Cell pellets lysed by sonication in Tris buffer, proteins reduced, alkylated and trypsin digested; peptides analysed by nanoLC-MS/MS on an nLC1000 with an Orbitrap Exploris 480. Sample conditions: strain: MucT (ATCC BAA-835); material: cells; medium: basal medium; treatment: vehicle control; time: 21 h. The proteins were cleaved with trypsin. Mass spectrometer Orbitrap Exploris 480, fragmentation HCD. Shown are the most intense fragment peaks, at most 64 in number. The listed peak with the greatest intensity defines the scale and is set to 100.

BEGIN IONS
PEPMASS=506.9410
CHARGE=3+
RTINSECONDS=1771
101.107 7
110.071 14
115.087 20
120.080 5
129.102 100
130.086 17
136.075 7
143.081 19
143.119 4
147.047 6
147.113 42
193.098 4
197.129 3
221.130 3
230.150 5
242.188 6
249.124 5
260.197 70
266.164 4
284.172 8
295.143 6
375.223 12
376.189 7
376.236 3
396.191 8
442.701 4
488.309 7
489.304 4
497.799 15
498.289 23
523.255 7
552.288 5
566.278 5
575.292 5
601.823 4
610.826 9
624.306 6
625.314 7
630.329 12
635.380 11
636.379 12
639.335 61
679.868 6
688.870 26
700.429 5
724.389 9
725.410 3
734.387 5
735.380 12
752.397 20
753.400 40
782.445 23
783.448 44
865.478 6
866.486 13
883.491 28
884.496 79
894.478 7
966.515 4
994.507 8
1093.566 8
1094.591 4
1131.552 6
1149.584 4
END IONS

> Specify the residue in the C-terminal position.
K (lysine).

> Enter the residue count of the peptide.
Length: 13 residues.

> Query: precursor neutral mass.
1517.801 Da; that is (m/z − 1.00728) times 3.

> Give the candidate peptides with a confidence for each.
AAVGYELDRFLHK
Confidence: almost certain

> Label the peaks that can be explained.
101.107 [imm. K], 110.071 [imm. H], 115.087 [a2], 120.080 [imm. F], 129.102 [y1-H2O], 130.086 [y1-NH3], 136.075 [imm. Y], 143.081 [b2], 147.113 [y1], 266.164 [y2-H2O], 284.172 [y2], 601.823 [y9-H2O(2+)], 610.826 [y9(2+)], 630.329 [y10-H2O(2+)], 639.335 [y10(2+)], 679.868 [y11-H2O(2+)], 688.870 [y11(2+)], 700.429 [y5], 724.389 [y12(2+)]
Looks chimeric with: KTFFLDLK (2+, m/z 506.30): 230.150 [b2], 260.197 [y2], 375.223 [y3], 488.309 [y4], 635.380 [y5], 752.397 [b6], 782.445 [y6], 865.478 [b7], 883.491 [y7]